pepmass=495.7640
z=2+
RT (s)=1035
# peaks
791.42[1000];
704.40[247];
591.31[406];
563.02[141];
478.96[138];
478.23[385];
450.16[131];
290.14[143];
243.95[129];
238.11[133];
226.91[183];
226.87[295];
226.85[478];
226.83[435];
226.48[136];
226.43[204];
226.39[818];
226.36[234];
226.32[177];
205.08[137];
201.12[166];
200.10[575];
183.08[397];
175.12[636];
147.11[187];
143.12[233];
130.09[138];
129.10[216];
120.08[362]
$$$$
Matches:
1. AQSLLSTDR (prob. 0.99)
Mods: none
Mass error: -0.7 ppm
Matched intensity: 45%
Bond coverage: 6 of 8
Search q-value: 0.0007
Source protein: 26S proteasome non-ATPase regulatory subunit 11 (PSMD11, O00231)
Location: 12-20
Taxon: Homo sapiens
Observed mass: 989.513 Da
Stretches of unproven order: A1-Q2, S6-T7
Fragment assignments: {"y7": 791.42, "y1": 175.12, "b2": 200.10, "y5": 591.31, "b2-NH3": 183.08, "y4": 478.23, "y6": 704.40, "int SL": 201.12, "y2": 290.14}

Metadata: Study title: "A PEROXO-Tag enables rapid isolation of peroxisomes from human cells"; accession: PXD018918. Taxonomy: Homo sapiens. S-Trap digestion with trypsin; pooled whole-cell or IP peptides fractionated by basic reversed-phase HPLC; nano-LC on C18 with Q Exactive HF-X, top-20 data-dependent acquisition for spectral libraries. Recorded for this sample: strain: HEK293T; material: peroxisome immunoprecipitate; extract: anti-HA immunoprecipitation (PEROXO-IP); pool: Control-PEROXO and HA-PEROXO cells combined, high pH fractionated. Enzymatic digestion was performed using trypsin. MS instrument: Q Exactive HF-X | fragmentation: HCD.